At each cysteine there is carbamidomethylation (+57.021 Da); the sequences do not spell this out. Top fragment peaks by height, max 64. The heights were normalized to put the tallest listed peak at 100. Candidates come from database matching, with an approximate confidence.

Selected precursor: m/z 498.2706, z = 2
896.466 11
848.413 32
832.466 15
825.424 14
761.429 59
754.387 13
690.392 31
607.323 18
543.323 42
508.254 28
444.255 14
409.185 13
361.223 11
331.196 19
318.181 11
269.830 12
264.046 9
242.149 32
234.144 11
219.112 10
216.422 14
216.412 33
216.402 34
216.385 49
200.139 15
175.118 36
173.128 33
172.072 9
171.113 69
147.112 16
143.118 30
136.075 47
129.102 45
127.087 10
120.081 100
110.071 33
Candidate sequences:
1) VAAFVVSM(+15.99)R (confidence 99%)
Mods: oxidation on M8 | Calculated monoisotopic mass: 994.5270 Da | Mass error: -0.3 ppm | Explained intensity: 55% | Backbone bonds with an ion: 7 of 8 | Observed mass: 994.527 Da
Fragment annotation: 175.118 -> y1 | 409.185 -> y3 | 508.254 -> y4 | 607.323 -> y5 | 754.387 -> y6 | 825.424 -> y7 | 896.466 -> y8 | 171.113 -> b2 | 242.149 -> b3 | 444.255 -> y4-CH4SO | 543.323 -> y5-CH4SO | 690.392 -> y6-CH4SO | 761.429 -> y7-CH4SO | 832.466 -> y8-CH4SO | 143.118 -> a2 | 318.181 -> internal AFV | 120.081 -> immonium F

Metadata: Experimental condition: organism: microbial mat metagenome (Epsilon- and Gammaproteobacteria); material: filamentous microbial biofilm; setting: shallow-water marine gas vent, about 3 m depth; extract: total protein, Laemmli buffer and urea, in-gel trypsin digest; method: label-free nanoLC-MS/MS, C18, Q Exactive HF, data-dependent acquisition. Proteolytic enzyme: trypsin.